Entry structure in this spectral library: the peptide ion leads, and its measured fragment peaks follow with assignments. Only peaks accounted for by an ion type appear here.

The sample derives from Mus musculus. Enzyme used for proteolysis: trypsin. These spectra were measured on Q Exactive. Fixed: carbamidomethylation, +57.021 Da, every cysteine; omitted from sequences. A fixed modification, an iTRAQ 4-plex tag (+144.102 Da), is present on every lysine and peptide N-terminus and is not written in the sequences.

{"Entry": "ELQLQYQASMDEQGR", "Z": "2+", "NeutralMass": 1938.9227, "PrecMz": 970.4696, "mz_array": [136.075, 145.109, 158.092, 175.119, 215.114, 232.140, 240.098, 242.150, 246.157, 258.108, 274.151, 292.128, 334.106, 343.172, 359.242, 360.199, 373.133, 387.236, 403.161, 471.232, 487.302, 489.241, 515.295, 600.385, 604.268, 610.367, 628.378, 735.310, 739.412, 756.438, 822.341, 893.377, 919.505, 1003.418, 1004.409, 1021.438, 1184.502, 1294.546, 1295.535, 1312.557, 1425.641, 1553.693, 1666.786], "intensity_array": [5, 19, 8, 20, 7, 10, 6, 16, 34, 4, 74, 7, 5, 7, 4, 26, 5, 51, 6, 6, 38, 64, 100, 9, 7, 5, 29, 4, 3, 23, 20, 18, 5, 6, 12, 18, 27, 6, 12, 15, 17, 5, 7], "annotation": ["imm(Y)", "whole tag", "y1-NH3", "y1", "y2-NH3", "y2", "internal-EQ-H2O", "internal-LQ", "a1", "internal-EQ", "b1", "internal-QY", "internal-SMD", "y3-NH3", "a2", "y3", "internal-DEQ", "b2", "y7-NH3(2+)", "y4-H2O", "a3", "y4", "b3", "a4", "y5", "b4-H2O", "b4", "y6", "b5-NH3", "b5", "y7", "y8", "b6", "y9-H2O", "y9-NH3", "y9", "y10", "y11-H2O", "y11-NH3", "y11", "y12", "y13", "y14"]}
Match confidence: almost certain, 99%

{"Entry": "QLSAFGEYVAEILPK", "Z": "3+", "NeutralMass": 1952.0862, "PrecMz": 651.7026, "mz_array": [102.055, 120.081, 136.076, 143.118, 145.108, 171.113, 187.071, 194.637, 201.087, 215.139, 235.143, 243.134, 263.139, 273.167, 291.215, 300.154, 314.171, 370.257, 386.250, 388.268, 455.274, 473.284, 483.339, 501.353, 516.327, 526.313, 544.322, 614.437, 663.396, 691.391, 743.480, 748.411, 814.515, 877.454, 1012.523, 1040.518, 1139.586, 1210.623], "intensity_array": [5, 11, 44, 2, 6, 3, 5, 3, 9, 2, 4, 2, 3, 5, 32, 2, 4, 2, 5, 100, 3, 6, 2, 17, 2, 6, 16, 3, 3, 16, 3, 12, 7, 53, 3, 29, 5, 3], "annotation": ["imm(E)", "imm(F)", "imm(Y)", "internal-VA-CO", "whole tag", "internal-VA", "internal-GE", "y2(2+)", "internal-AE", "internal-EI-CO", "internal-YV-CO", "internal-EI", "internal-YV", "b1", "y1", "internal-VAE", "internal-AEI", "y2-H2O", "b2", "y2", "b3-H2O", "b3", "y3-H2O", "y3", "a4", "b4-H2O", "b4", "y4", "a5", "b5", "y5", "b6", "y6", "b7", "a8", "b8", "b9", "b10"]}
Match confidence: almost certain, 99%

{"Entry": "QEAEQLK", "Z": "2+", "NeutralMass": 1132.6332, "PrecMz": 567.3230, "mz_array": [145.108, 201.087, 240.097, 245.173, 258.108, 273.168, 291.215, 329.145, 374.215, 402.210, 404.299, 458.188, 473.250, 514.347, 515.331, 532.357, 558.318, 558.812, 574.297, 602.290, 643.388, 661.401, 713.322, 730.349, 732.438, 844.450, 861.480], "intensity_array": [44, 4, 3, 12, 6, 26, 100, 6, 5, 14, 36, 4, 17, 6, 16, 15, 5, 30, 4, 25, 5, 11, 4, 24, 23, 5, 25], "annotation": ["whole tag", "internal-EA", "internal-EQ-H2O", "a1", "internal-EQ", "b1", "y1", "internal-AEQ", "a2", "b2", "y2", "internal-EAEQ", "b3", "y3-H2O", "y3-NH3", "y3", "precursor-H2O(2+)", "precursor-NH3(2+)", "a4", "b4", "y4-H2O", "y4", "b5-NH3", "b5", "y5", "y6-NH3", "y6"]}
Match confidence: almost certain, 99%